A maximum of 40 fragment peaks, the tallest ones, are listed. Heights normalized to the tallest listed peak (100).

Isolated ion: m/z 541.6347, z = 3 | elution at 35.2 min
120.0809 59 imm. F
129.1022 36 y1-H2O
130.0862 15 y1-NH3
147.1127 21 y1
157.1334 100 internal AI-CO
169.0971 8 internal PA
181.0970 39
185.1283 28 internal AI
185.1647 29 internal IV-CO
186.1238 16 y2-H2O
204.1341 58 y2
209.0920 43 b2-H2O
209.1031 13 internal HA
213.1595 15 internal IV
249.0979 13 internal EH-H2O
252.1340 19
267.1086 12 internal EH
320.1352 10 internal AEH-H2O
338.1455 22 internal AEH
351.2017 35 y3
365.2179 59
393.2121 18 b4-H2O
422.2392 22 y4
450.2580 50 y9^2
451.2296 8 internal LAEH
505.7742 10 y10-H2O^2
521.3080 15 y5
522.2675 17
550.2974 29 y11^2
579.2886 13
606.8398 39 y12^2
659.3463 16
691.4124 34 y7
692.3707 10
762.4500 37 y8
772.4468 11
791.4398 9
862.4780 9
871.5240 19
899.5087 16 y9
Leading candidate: EPAILAEHAGIVAFGK
How sure: 99%
Also possible: -
Modified residues: none; Molecular formula: C75H119N19O21; Backbone bonds with an ion: 10 of 15; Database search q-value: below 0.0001; Protein's organism: Aliivibrio salmonicida; Measured neutral mass: 1621.882 Da; Residues the ladder does not order: E1-I4, A6-E7, G10-I11

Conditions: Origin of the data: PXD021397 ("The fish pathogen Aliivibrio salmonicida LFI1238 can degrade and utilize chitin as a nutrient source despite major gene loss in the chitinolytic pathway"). Derived from Aliivibrio salmonicida LFI1238. Experimental condition: strain: LFI1238; medium: minimal medium with 1% beta-chitin as sole carbon source; time: mid-exponential phase. Proteolytic enzyme: trypsin. Fragmentation by HCD; spectra measured on Q Exactive.